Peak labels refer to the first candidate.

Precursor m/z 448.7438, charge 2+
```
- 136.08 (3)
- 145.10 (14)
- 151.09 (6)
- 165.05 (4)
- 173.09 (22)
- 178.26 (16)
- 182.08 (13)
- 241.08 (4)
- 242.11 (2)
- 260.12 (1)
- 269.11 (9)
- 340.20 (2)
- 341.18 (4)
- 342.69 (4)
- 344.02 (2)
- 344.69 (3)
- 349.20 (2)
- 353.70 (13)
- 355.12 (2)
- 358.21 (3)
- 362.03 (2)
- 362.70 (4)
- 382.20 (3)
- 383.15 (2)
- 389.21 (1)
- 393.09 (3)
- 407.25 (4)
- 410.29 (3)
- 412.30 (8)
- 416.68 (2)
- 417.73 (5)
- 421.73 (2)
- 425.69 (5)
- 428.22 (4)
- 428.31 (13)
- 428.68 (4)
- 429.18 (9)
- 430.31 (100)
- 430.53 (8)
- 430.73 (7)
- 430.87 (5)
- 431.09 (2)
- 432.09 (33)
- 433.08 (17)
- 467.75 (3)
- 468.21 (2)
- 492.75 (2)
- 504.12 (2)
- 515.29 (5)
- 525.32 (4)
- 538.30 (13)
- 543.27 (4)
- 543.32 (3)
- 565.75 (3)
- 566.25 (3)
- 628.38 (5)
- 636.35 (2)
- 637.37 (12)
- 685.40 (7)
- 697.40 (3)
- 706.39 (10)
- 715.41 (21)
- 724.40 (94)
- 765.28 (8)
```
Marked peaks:
y1+: 182.08
y2+: 269.11
y3+: 382.20
y4+: 538.30
y5+: 637.37
y6+: 724.40
y6++: 362.70
b2+: 173.09
b3+: 260.12
b5+: 515.29
b6+: 628.38
b7+: 715.41
b7++: 358.21
y6-H2O+: 706.39
y6-H2O++: 353.70
y7-H2O++: 389.21
b3-H2O+: 242.11
b4-H2O+: 341.18
b7-H2O+: 697.40
b7-H2O++: 349.20
a2+: 145.10
imm(Y): 136.08
Call: TASVRLSY (confident)
Modified residues: none
Elemental formula: C39H65N11O13
Monoisotopic mass: 895.4763 Da
Precursor error: -3.7 ppm
From protein: von Willebrand factor (VWF, P04275)
Residues the ladder does not order: T1-A2

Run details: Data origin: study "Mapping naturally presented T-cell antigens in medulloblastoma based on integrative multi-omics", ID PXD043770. The sample comes from Homo sapiens. Sample conditions: material: brain tumor tissue; clinical group: medulloblastoma; extract: HLA class I immunoprecipitation (W6/32). The spectra come from peptides that were not subjected to protease digestion. Acquisition details: instrument Orbitrap Fusion Lumos, fragmentation CID.